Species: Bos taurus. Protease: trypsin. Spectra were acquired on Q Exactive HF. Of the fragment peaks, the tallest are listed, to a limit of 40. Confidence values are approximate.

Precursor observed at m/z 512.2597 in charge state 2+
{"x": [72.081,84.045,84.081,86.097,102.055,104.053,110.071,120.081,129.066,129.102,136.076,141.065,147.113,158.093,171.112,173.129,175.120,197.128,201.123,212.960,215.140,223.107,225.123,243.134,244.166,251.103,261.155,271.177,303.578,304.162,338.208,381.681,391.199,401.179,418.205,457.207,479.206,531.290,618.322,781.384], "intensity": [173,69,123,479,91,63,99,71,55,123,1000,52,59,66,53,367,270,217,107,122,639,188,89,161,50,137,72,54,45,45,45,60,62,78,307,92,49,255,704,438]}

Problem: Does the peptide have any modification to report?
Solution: Nope.

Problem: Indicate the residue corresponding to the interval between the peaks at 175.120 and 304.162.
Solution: The observed gap, 129.042, agrees with the residue mass of glutamate (E), 129.043.

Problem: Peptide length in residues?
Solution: The peptide is 8 residues long.

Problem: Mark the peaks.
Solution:
| m/z | ion |
|---|---|
| 84.045 | imm E-H2O |
| 86.097 | imm L/I |
| 102.055 | a1 |
| 136.076 | imm Y |
| 158.093 | y1-NH3 |
| 173.129 | int. SL-CO |
| 175.120 | y1 |
| 201.123 | int. SL |
| 215.140 | a2 |
| 223.107 | int. YS-CO |
| 225.123 | b2-H2O |
| 243.134 | b2 |
| 251.103 | int. YS |
| 304.162 | y2 |
| 391.199 | y6^2+ |
| 401.179 | y3-NH3 |
| 418.205 | y3 |
| 531.290 | y4 |
| 618.322 | y5 |
| 781.384 | y6 |

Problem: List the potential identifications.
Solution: ELYSLNER
Confidence: high, 99%
Also possible: none close

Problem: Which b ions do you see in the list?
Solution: b2.

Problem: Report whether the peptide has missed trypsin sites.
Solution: Zero.